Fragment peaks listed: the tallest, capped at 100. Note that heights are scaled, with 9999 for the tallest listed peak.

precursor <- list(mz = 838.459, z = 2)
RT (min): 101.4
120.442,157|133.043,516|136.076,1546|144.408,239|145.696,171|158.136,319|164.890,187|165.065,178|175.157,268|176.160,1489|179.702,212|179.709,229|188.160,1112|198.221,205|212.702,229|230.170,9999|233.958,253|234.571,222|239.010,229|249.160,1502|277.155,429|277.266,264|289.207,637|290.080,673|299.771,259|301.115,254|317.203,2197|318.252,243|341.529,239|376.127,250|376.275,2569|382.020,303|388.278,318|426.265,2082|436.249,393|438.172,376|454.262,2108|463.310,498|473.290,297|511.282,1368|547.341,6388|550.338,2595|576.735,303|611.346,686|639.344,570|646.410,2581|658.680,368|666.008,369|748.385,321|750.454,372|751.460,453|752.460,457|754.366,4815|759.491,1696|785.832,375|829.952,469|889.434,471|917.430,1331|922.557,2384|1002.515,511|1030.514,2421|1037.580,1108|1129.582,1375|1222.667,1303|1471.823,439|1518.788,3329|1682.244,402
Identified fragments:
* 376.275 = y1
* 547.341 = y3
* 646.410 = y4
* 759.491 = y5
* 922.557 = y6
* 1037.580 = y7
* 1222.667 = y9
* 317.203 = b1
* 454.262 = b2
* 511.282 = b3
* 639.344 = b4
* 754.366 = b5
* 917.430 = b6
* 1030.514 = b7
* 1129.582 = b8
* 473.290 = y2-NH3
* 436.249 = b2-H2O
* 289.207 = a1
* 426.265 = a2
* 611.346 = a4
* 889.434 = a6
* 1002.515 = a7
* 829.952 = precursor-NH3++
* 249.160 = internal YL-CO
* 277.155 = internal YL
* 301.115 = internal GQD
* 438.172 = internal HGQD
* 136.076 = immonium Y
* 230.170 = tag ion
Possible identities: {"[+229.1629]-SHGQDYLVGNK[+229.1629]": "99%"}
Calculated monoisotopic mass: 1674.9095 Da
Matched intensity: 74%
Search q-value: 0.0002
Order not fixed by the main ion series: G9-N10

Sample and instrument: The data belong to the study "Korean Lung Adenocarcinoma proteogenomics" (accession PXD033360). The sample comes from Homo sapiens. Conditions of this sample: material: lung tissue; clinical group: never-smoker lung adenocarcinoma without EGFR or ALK alteration; extract: tryptic peptides, high-pH reversed-phase fraction, global proteome; fraction: 16. Proteins were proteolysed with trypsin. Instrument and fragmentation method: Q Exactive, HCD.